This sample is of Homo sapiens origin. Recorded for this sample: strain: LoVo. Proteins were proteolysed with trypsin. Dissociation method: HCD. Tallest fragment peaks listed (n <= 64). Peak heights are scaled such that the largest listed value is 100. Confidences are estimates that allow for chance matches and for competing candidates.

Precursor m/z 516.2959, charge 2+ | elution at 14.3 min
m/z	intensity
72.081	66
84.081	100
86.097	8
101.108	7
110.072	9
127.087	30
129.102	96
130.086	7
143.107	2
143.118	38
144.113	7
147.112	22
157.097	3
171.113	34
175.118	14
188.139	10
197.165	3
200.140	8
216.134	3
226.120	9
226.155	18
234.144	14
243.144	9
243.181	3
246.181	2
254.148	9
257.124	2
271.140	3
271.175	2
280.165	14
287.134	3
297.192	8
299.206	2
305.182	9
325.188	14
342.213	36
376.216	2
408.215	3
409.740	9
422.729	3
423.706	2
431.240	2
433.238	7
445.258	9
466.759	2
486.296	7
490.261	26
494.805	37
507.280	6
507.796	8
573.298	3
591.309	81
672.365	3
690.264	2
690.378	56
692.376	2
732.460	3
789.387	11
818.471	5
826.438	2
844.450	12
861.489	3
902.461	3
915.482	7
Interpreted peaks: immonium V at 72.081 | immonium K-NH3 at 84.081 | immonium K at 101.108 | y_1-H2O at 129.102 | y_1-NH3 at 130.086 | y_1 at 147.112 | y_2-H2O at 216.134 | y_2 at 234.144 | internal GGAA at 257.124 | internal TGGA at 287.134 | internal AKV at 299.206 | y_3 at 305.182 | b_3-NH3 at 325.188 | b_3 at 342.213 | y_4 at 376.216 | y_9++ at 409.740 | y_5 at 433.238 | y_10++ at 445.258 | y_6 at 490.261 | y_7-H2O at 573.298 | y_7 at 591.309 | y_8-H2O at 672.365 | y_8 at 690.378 | y_9 at 818.471
Possible identities:
1. (+43.01)-VAKVTGGAASK, probability 98%
Modified residues: carbamylation on the N-terminus
Monoisotopic mass: 1030.5771 Da
Intensity explained: 62%
Bonds covered: 10 of 10
From protein: Large ribosomal subunit protein uL29 (RPL35, P42766)